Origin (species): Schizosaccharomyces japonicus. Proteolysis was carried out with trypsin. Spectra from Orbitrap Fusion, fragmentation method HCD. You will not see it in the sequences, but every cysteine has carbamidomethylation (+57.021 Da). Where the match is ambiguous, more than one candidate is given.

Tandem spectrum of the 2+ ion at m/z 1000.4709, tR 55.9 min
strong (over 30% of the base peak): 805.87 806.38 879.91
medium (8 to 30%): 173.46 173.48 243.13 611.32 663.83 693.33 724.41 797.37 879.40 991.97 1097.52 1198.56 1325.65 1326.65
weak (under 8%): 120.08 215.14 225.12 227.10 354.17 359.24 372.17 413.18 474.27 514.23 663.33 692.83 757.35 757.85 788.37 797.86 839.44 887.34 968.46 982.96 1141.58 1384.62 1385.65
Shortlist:
* ELFPEWTEEDLHDALR: very high
Monoisotopic mass: 1998.9323 Da
Mass error: -2.5 ppm
Intensity explained: 64%
Source protein: RNA polymerase II degradation factor 1 (def1, B6K1K5)
Observed mass: 1998.927 Da
Residues the ladder does not order: E1-L2, A14-R16
Ions assigned:
* 120.08 = imm(F)
* 215.14 = a2
* 225.12 = b2-H2O
* 227.10 = PE internal
* 243.13 = b2
* 359.24 = y3
* 413.18 = PEW internal
* 474.27 = y4
* 514.23 = PEWT internal
* 611.32 = y5
* 692.83 = y11²⁺
* 724.41 = y6
* 757.35 = y12²⁺
* 757.85 = y12²⁺ M+1
* 805.87 = y13²⁺
* 806.38 = y13²⁺ M+1
* 839.44 = y7
* 879.40 = y14²⁺
* 968.46 = y8
* 991.97 = p-NH3²⁺
* 1097.52 = y9
* 1198.56 = y10